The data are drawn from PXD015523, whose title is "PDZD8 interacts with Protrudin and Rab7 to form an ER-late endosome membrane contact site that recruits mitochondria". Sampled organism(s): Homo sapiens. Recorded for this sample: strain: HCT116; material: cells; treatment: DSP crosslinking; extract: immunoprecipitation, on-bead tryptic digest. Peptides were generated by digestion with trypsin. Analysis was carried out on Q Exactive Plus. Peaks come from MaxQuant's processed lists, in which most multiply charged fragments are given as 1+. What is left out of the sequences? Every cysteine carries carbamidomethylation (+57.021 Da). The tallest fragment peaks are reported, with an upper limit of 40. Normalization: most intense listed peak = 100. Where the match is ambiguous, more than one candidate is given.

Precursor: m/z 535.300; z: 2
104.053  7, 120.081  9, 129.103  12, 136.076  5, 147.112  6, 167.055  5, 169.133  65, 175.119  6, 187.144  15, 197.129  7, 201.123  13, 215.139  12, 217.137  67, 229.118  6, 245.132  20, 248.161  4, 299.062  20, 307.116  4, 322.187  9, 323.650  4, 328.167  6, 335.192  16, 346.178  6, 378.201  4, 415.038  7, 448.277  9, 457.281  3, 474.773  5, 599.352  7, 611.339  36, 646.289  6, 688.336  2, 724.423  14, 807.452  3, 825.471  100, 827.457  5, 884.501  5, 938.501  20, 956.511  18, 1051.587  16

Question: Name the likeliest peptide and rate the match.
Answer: LMTIYLSTK (99%)

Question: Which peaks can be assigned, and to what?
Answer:
104.053  imm M
129.103  y1-H2O
136.076  imm Y
147.112  y1
187.144  TI-CO internal
197.129  TI-H2O internal
201.123  LS internal
215.139  TI internal
217.137  a2
245.132  b2
248.161  y2
328.167  b3-H2O
335.192  y3
346.178  b3
378.201  TIY internal
448.277  y4
611.339  y5
724.423  y6
825.471  y7
938.501  y8-H2O
956.511  y8